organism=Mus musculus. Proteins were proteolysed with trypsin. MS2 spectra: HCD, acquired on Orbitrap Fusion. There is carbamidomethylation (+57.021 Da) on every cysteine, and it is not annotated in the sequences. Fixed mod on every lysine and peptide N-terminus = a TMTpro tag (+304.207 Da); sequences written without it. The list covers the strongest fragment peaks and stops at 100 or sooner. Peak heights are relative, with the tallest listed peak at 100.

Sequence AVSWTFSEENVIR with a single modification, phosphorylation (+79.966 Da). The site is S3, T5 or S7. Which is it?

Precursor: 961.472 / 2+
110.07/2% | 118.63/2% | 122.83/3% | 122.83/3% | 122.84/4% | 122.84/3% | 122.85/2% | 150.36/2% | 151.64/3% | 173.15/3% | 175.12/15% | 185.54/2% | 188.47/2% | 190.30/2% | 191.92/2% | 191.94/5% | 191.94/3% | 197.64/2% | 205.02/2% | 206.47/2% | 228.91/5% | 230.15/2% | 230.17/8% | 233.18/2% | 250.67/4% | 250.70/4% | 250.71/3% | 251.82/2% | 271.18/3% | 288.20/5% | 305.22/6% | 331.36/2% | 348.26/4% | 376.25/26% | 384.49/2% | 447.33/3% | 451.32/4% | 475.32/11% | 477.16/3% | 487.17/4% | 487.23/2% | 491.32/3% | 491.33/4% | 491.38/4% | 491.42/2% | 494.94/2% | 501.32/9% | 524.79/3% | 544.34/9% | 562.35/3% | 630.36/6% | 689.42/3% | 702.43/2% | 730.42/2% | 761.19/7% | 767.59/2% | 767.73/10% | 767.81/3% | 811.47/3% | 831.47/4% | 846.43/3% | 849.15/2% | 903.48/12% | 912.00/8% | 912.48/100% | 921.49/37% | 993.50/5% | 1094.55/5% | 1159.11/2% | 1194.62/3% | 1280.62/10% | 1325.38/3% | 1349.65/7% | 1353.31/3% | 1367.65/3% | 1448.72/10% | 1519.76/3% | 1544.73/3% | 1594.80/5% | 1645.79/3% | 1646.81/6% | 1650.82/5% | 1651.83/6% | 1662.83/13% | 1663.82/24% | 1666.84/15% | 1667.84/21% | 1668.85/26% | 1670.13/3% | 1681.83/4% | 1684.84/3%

Modified at S3: AVS(ph)WTFSEENVIR. The modification must be on S3, not on T5, to fit y9 at 1094.55 and y10 at 1280.62. Agreement with y8 at 993.50, y9 at 1094.55 and y10 at 1280.62 is found for S3 but not for S7.

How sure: very strong, 98%
Assigned peaks:
- 175.12: y1
- 288.20: y2
- 501.32: y4
- 630.36: y5
- 846.43: y7
- 993.50: y8
- 1094.55: y9
- 1280.62: y10
- 376.25: b1
- 475.32: b2
- 271.18: y2-NH3
- 1349.65: y11-H3PO4
- 1448.72: y12-H3PO4
- 544.34: b3-H3PO4
- 730.42: b4-H3PO4
- 831.47: b5-H3PO4
- 1194.62: b8-H3PO4
- 348.26: a1
- 447.33: a2
- 912.48: parent-H3PO4++
- 305.22: whole tag